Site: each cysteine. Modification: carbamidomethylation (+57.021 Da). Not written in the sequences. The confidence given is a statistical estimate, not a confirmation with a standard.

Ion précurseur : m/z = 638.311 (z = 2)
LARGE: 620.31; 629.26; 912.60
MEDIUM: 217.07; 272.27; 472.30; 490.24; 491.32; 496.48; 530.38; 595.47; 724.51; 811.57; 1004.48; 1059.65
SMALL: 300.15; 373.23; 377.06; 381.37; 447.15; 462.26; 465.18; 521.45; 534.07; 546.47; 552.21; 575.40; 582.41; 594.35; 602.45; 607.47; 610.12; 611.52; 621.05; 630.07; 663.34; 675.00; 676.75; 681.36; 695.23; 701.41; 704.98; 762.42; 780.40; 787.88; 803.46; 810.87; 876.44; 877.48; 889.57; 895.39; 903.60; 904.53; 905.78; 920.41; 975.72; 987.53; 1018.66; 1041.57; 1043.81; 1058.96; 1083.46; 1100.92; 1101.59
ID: SEFTSEVDSLR(+6) (confidence 99%)
Elemental formula: C47[13C]6H84N14O22
Backbone bonds with an ion: 7 of 10
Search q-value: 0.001
Protein match: Elongator complex protein 1 (IKI3, Q06706)
Organism: Saccharomyces cerevisiae
Precursor neutral mass: 1274.607 Da
Order not fixed by the main ion series: S1-E2, S9-R11
Peak assignments:
629.26 → precursor-H2O^2
912.60 → y8
811.57 → y7
1059.65 → y9
595.47 → y5
530.38 → y9^2
496.48 → y4
724.51 → y6
217.07 → b2
681.36 → b6
780.40 → b7
521.45 → y9-H2O^2
1041.57 → y9-H2O
663.34 → b6-H2O
465.18 → b4
762.42 → b7-H2O
381.37 → y3
895.39 → b8
552.21 → b5

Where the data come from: Material from Saccharomyces cerevisiae was analysed. Cleaved with trypsin. The data come from LTQ Orbitrap. Fragment tolerance: 0.5 m/z.